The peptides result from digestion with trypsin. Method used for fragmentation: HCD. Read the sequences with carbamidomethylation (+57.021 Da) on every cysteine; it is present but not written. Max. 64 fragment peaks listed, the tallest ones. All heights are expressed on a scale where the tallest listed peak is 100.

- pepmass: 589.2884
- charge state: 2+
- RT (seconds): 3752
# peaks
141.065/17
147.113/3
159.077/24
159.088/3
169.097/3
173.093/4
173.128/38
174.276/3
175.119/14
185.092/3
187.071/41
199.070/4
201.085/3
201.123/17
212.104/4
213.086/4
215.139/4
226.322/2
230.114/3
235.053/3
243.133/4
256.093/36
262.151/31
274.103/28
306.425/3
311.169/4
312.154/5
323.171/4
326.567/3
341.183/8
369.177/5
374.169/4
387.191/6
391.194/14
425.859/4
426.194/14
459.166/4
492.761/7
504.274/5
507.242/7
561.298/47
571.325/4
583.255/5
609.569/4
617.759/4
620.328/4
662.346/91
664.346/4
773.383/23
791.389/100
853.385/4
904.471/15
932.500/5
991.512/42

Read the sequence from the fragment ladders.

At charge 2+, a precursor m/z of 589.2884 gives a neutral mass of 1176.562 Da.

y series, read from the C-terminus, starting from water plus a proton (19.018):
y1 175.119: +156.101 = R
y2 262.151: +87.032 = S
y3 391.194: +129.043 = E
y4 504.274: +113.080 = L/I
y5 561.298: +57.024 = G
y6 662.346: +101.048 = T
y7 791.389: +129.043 = E
y8 904.471: +113.082 = L/I
y9 991.512: +87.041 = S
Step from the final y ion to the whole peptide (MH+): 186.06 = possibly A + D, or E + G (order not shown)

The b ladder begins at 1.007 (a proton) and is read from the N-terminus:
b 187.071: +186.064 = possibly W, or A + D, or E + G (order not shown)
b 274.103: +87.032 = S
b 387.191: +113.088 = L/I

Combined: <gap 186.064>SLETGLESR. These steps give only the mass of each gap. L stands for leucine or isoleucine, which have the same mass.

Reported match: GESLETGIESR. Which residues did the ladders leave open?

GE weighs 186.064, for the gap of 186.064.
Whole peptide: calculated 1176.562 Da, measured 1176.562.

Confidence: secure
Fragment ions:
| m/z | ion |
|---|---|
| 159.077 | a2 |
| 173.128 | SL-CO internal |
| 175.119 | y1 |
| 187.071 | b2 |
| 201.123 | SL internal |
| 215.139 | LE-CO internal |
| 243.133 | LE internal |
| 256.093 | b3-H2O |
| 262.151 | y2 |
| 274.103 | b3 |
| 369.177 | b4-H2O |
| 374.169 | y3-NH3 |
| 387.191 | b4 |
| 391.194 | y3 |
| 504.274 | y4 |
| 561.298 | y5 |
| 662.346 | y6 |
| 773.383 | y7-H2O |
| 791.389 | y7 |
| 904.471 | y8 |
| 991.512 | y9 |